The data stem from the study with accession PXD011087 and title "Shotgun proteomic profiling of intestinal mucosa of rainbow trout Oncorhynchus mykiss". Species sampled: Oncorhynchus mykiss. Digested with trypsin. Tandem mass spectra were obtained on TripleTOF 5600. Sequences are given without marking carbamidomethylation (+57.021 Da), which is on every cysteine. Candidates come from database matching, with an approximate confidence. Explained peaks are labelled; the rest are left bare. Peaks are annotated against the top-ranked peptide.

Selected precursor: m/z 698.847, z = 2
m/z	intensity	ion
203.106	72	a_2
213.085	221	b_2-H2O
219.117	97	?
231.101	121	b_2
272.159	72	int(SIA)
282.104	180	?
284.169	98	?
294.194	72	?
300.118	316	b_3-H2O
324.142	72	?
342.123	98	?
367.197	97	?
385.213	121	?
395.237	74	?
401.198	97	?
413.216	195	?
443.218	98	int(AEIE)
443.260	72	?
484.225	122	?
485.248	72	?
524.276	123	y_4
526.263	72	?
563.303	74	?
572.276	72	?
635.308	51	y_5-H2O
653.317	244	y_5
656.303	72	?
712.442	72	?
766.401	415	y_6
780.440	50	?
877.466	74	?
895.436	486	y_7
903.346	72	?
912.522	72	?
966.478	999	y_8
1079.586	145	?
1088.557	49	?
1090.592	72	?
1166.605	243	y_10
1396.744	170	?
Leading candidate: ETSIAEIEETFK
Confidence: secure
PTMs: none
Backbone bonds with an ion: 6 of 11
Precursor neutral mass: 1395.679 Da
Order taken from the database: E1-T2, S3-I4, E9-K12